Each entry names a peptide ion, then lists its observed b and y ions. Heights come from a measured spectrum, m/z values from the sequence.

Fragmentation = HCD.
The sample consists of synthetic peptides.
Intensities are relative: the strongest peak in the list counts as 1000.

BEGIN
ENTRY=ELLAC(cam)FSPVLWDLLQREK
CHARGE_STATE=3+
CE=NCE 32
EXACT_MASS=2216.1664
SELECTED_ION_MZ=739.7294
147.11 [60] (y1)
243.13 [1000] (b2)
276.16 [40] (y2)
356.22 [210] (b3)
393.75 [30] (y6^2)
427.26 [50] (b4)
432.26 [160] (y3)
544.30 [80] (y8^2)
560.32 [210] (y4)
600.84 [190] (y9^2)
650.37 [40] (y10^2)
673.40 [230] (y5)
698.90 [1000] (y11^2)
742.42 [780] (y12^2)
786.48 [460] (y6)
815.95 [660] (y13^2)
895.97 [770] (y14^2)
901.51 [510] (y7)
931.49 [800] (y15^2)
988.03 [260] (y16^2)
1087.59 [720] (y8)
1200.67 [480] (y9)
1299.74 [100] (y10)
1396.79 [690] (y11)
1483.83 [270] (y12)
1630.90 [60] (y13)
END

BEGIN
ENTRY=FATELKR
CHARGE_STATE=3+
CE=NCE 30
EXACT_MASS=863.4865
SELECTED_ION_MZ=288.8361
175.12 [1000] (y1)
208.65 [70] (y3^2)
219.11 [40] (b2)
273.17 [60] (y4^2)
303.21 [300] (y2)
323.70 [290] (y5^2)
359.22 [70] (y6^2)
416.30 [660] (y3)
545.34 [620] (y4)
646.39 [200] (y5)
END

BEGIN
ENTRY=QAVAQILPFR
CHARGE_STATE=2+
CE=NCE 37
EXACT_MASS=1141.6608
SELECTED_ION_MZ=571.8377
175.12 [310] (y1)
200.10 [670] (b2)
299.17 [420] (b3)
322.19 [50] (y2)
370.21 [100] (b4)
387.24 [10] (y6^2)
419.24 [830] (y3)
472.29 [20] (y8^2)
498.27 [20] (b5)
532.32 [620] (y4)
645.41 [660] (y5)
773.47 [490] (y6)
844.50 [1000] (y7)
943.57 [640] (y8)
1014.61 [120] (y9)
END

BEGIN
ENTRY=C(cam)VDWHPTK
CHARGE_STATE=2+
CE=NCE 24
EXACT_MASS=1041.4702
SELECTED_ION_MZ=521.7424
147.11 [140] (y1)
248.16 [50] (y2)
260.11 [280] (b2)
345.21 [530] (y3)
375.13 [180] (b3)
392.19 [10] (y6^2)
441.73 [10] (y7^2)
448.69 [10] (b7^2)
482.27 [130] (y4)
561.21 [50] (b4)
668.35 [220] (y5)
698.27 [270] (b5)
783.38 [1000] (y6)
795.32 [10] (b6)
882.45 [80] (y7)
896.37 [40] (b7)
END

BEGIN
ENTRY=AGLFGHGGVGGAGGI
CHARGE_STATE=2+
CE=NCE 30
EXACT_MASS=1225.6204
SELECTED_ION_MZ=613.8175
129.07 [60] (b2)
132.10 [1000] (y1)
189.12 [990] (y2)
242.15 [240] (b3)
246.14 [700] (y3)
317.18 [160] (y4)
374.20 [100] (y5)
389.22 [30] (b4)
427.22 [40] (b10^2)
431.22 [230] (y6)
455.73 [210] (b11^2)
491.25 [150] (b12^2)
493.25 [40] (y12^2)
519.76 [170] (b13^2)
530.29 [40] (y7)
548.27 [100] (b14^2)
549.79 [30] (y13^2)
578.30 [20] (y14^2)
583.30 [210] (b6)
587.31 [20] (y8)
640.32 [90] (b7)
644.34 [60] (y9)
697.34 [190] (b8)
781.40 [50] (y10)
796.41 [470] (b9)
838.42 [210] (y11)
853.43 [260] (b10)
910.45 [480] (b11)
981.49 [690] (b12)
985.48 [190] (y12)
1038.51 [450] (b13)
1095.53 [550] (b14)
1098.57 [20] (y13)
END